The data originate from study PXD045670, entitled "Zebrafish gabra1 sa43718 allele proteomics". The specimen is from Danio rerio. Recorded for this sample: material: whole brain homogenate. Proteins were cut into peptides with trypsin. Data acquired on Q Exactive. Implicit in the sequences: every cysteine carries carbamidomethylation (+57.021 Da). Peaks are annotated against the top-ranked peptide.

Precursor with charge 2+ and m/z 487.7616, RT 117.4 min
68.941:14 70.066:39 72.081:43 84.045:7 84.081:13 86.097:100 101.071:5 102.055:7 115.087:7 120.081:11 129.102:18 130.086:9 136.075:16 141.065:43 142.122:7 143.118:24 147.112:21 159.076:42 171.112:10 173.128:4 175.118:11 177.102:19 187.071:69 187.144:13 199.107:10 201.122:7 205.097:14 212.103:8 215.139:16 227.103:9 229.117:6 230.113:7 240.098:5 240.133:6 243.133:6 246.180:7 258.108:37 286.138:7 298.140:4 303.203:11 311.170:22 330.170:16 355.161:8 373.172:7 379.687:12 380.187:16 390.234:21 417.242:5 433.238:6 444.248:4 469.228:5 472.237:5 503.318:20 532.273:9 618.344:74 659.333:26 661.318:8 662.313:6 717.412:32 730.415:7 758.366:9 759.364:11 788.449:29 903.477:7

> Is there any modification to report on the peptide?
Modifications to report: none.

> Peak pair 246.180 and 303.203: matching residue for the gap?
A residue mass of 57.021, that of glycine (G), matches the observed gap of 57.023.

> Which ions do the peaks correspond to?
147.11 is y1 +K, 246.18 is y2 +V, 303.20 is y3 +G, 390.23 is y4 +S, 503.32 is y5 +L, 618.34 is y6 +D, 717.41 is y7 +V, 788.45 is y8 +A, 903.48 is y9 +D, 187.07 is b2 +AD, 258.11 is b3 +A, 129.10 is y1-18, 130.09 is y1-17, 240.10 is b3-18, 159.08 is a2, 230.11 is a3, 143.12 is int AV-28, 171.11 is int AV, 173.13 is int LS-28, 201.12 is int LS, 229.12 is int DL, 286.14 is int DAV, 373.17 is int DLSG, 72.08 is immonium V, 84.08 is immonium K-17, 86.10 is immonium L/I

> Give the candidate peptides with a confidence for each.
ADAVDLSGVK (confidence 99%)
Looks chimeric with: LTPEDIER [z=2] - 175.12 is y1, 215.14 is b2, 417.24 is y3, 532.27 is y4, 661.32 is y5, 758.37 is y6